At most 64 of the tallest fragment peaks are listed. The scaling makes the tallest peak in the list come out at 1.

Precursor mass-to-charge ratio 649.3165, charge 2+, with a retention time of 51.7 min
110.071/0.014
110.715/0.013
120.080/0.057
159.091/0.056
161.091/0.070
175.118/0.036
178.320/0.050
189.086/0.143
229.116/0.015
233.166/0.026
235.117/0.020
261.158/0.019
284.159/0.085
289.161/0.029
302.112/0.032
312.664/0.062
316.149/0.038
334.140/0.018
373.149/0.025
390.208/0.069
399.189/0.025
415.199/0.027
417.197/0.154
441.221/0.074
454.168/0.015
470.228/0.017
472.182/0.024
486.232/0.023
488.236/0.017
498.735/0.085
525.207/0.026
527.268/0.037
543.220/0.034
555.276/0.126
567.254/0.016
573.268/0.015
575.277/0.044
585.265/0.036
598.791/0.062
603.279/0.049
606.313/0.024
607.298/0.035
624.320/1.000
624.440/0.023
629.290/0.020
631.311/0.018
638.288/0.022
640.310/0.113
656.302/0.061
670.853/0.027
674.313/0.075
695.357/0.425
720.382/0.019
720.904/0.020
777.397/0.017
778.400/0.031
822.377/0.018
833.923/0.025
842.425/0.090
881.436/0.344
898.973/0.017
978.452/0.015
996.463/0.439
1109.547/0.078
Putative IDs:
  TSIDWAPHTNR: firm, 99%
Formula: C56H84N18O18 | Theoretical neutral mass: 1296.6211 Da | Matched intensity: 85% | Cleavages seen: 10 of 10 | Measured neutral mass: 1296.618 Da | Cleavage: one end was not made by the enzyme | Stretches of unproven order: none
Peak identities: 624.320 [y5] | 996.463 [y8] | 695.357 [y6] | 881.436 [y7] | 417.197 [b4] | 189.086 [b2] | 555.276 [y9^2+] | 640.310 [prec-H2O^2+] | 498.735 [y8^2+] | 284.159 [b3-H2O] | 1109.547 [y9] | 674.313 [b6] | 441.221 [y7^2+] | 161.091 [a2] | 390.208 [y3] | 312.664 [y5^2+] | 598.791 [y10^2+] | 656.302 [b6-H2O] | 159.091 [imm. W] | 603.279 [b5] | 575.277 [a5] | 316.149 [internal SID] | 527.268 [y4] | 585.265 [b5-H2O] | 175.118 [y1] | 607.298 [y5-NH3] | 302.112 [internal DW] | 289.161 [y2] | 415.199 [internal IDW] | 373.149 [internal DWA] | 399.189 [b4-H2O] | 606.313 [y5-H2O] | 486.232 [internal IDWA] | 235.117 [internal PH] | 229.116 [internal ID] | 978.452 [y8-H2O] | 110.071 [imm. H]

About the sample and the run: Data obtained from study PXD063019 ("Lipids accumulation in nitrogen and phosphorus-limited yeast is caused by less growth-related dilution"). The study's record names Yarrowia lipolytica and Rhodotorula toruloides. Sample details: strain: IFO0880; material: cells; method: label-free data-dependent acquisition, Orbitrap Fusion Lumos. Enzyme used for proteolysis: trypsin. The fragments were produced by HCD.